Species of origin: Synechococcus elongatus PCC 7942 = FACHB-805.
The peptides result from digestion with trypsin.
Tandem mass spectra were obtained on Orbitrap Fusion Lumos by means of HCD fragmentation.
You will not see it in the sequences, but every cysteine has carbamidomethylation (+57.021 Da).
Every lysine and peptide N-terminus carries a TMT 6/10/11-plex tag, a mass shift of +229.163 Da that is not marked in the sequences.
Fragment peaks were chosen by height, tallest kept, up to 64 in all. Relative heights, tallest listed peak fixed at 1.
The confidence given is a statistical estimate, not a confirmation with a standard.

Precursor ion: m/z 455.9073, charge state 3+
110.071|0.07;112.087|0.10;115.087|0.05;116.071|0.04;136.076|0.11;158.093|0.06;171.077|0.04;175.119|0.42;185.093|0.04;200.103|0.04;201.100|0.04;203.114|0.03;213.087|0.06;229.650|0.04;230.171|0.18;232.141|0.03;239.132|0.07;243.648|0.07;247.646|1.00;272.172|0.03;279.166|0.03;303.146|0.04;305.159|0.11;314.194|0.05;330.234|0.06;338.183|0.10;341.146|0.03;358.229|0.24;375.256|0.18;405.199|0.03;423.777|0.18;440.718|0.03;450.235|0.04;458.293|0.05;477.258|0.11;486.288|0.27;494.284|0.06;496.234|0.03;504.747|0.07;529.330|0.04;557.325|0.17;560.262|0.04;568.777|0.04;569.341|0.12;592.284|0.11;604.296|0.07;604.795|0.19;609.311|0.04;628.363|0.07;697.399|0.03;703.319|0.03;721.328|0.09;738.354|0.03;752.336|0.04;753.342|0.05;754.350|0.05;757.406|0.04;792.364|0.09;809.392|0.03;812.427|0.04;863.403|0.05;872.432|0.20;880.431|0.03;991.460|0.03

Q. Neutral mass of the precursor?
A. 1364.700 Da, found by subtracting 1.00728 from the m/z and multiplying the difference by 3.

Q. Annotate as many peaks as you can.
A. 175.119 is y1 +R, 494.284 is y3 +YR, 247.646 is y3^2, 609.311 is y4 +D, 305.159 is y4^2, 738.354 is y5 +E, 809.392 is y6 +A, 405.199 is y6^2, 880.431 is y7 +A, 440.718 is y7^2, 504.747 is y8^2 +Q, 358.229 is b1 +Q, 486.288 is b2 +Q, 557.325 is b3 +A, 628.363 is b4 +A, 757.406 is b5 +E, 872.432 is b6 +D, 158.093 is y1-NH3, 314.194 is y2-NH3, 477.258 is y3-NH3, 239.132 is y3-NH3^2, 592.284 is y4-NH3, 721.328 is y5-NH3, 792.364 is y6-NH3, 863.403 is y7-NH3, 991.460 is y8-NH3, 496.234 is y8-NH3^2, 330.234 is a1, 458.293 is a2, 529.330 is a3, 450.235 is precursor-NH3^3, 200.103 is QA internal, 112.087 is imm(R-NH3), 136.076 is imm(Y), 230.171 is whole tag

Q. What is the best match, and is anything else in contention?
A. QQAAEDYRR
Certainty: near certain
Close rivals: none in contention

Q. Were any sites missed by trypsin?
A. The peptide has 1, after R8.

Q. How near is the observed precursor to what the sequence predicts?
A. From the calculated m/z, 455.9073, an error of +0.1 ppm follows.

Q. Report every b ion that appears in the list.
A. b1, b2, b3, b4, b5 and b6.

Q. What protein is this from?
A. Nuclease SbcCD subunit C (Synpcc7942_2009, Q31LN0), residues 659 to 667 (shared; other genes: 1).